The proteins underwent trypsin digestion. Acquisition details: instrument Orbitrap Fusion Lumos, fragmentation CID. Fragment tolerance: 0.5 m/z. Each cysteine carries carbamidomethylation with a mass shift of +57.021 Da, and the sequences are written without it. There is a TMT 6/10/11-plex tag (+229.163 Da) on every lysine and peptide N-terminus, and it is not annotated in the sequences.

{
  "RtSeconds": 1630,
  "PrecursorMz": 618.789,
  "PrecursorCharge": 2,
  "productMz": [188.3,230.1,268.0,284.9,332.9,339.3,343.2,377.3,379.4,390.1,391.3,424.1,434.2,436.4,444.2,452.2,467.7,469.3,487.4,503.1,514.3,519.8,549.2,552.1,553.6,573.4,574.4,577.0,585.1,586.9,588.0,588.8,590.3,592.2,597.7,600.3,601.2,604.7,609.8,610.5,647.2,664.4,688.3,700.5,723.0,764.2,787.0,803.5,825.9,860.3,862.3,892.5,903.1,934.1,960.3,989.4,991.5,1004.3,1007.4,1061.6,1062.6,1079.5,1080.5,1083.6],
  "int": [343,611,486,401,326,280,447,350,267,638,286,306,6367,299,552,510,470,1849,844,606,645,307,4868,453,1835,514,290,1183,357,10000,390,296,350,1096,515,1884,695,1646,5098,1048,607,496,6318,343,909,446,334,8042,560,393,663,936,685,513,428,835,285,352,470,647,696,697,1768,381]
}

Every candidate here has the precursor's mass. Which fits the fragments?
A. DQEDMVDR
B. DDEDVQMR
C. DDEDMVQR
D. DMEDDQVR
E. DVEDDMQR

E, DVEDDMQR. b and y ions matched to peaks: 4 for A, 5 for B, 4 for C, 2 for D and 11 for E.

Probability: 99%
Peak identities: y3 434.2, y4 549.2, y5 664.4, y7 892.5, b2 444.2, b3 573.4, b4 688.3, b5 803.5, b7 1062.6, y5-NH3 647.2, precursor-H2O++ 609.8